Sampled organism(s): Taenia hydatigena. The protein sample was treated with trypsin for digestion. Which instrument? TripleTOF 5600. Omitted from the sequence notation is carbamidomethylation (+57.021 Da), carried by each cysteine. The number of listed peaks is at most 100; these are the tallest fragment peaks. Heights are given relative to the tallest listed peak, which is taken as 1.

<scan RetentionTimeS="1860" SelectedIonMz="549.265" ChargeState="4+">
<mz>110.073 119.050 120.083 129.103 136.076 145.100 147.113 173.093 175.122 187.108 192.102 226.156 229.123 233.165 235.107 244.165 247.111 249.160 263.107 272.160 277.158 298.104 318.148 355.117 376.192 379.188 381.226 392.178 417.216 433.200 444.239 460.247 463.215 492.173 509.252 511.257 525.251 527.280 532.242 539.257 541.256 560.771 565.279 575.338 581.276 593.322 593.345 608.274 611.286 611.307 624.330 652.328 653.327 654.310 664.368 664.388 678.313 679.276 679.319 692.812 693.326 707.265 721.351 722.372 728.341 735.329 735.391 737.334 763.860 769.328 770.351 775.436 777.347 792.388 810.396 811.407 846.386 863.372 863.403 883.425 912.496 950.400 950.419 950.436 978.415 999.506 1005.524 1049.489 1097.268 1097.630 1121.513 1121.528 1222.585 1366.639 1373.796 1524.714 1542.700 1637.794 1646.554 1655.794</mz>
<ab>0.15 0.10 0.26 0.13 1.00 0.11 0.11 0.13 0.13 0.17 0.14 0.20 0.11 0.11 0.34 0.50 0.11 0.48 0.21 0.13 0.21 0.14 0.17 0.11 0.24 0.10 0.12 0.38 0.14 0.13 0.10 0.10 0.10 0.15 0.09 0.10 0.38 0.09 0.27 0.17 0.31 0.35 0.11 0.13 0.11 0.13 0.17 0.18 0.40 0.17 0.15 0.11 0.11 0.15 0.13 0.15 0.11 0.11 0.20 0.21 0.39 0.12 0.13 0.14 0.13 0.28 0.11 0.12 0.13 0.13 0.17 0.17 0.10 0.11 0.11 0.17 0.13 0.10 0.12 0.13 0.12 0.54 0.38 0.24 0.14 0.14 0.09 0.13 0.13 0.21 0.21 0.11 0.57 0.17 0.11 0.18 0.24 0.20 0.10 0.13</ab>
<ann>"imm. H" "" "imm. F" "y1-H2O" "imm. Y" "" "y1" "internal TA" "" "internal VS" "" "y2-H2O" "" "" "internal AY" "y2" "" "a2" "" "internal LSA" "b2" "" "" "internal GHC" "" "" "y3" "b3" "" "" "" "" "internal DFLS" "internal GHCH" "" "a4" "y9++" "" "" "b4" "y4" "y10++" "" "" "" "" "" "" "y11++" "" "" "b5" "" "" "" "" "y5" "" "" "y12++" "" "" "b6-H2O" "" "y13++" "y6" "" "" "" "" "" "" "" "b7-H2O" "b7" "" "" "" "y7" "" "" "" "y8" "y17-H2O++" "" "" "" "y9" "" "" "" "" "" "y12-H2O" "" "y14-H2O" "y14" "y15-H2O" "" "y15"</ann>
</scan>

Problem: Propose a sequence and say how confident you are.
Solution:
1. YLDFLSAYTAVSQGHCHPK, probability 99%

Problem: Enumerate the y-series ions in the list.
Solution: y1, y2, y3, y4, y5, y6, y7, y8, y9, y10, y11, y12, y13, y14 and y15.

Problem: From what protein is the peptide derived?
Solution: Ornithine aminotransferase (TASK_LOCUS9844, A0A0R3WG50, Taenia asiatica), residues 50 to 68.

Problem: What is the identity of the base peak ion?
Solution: Peak at m/z 136.076, assigned imm. Y: the immonium ion of tyrosine.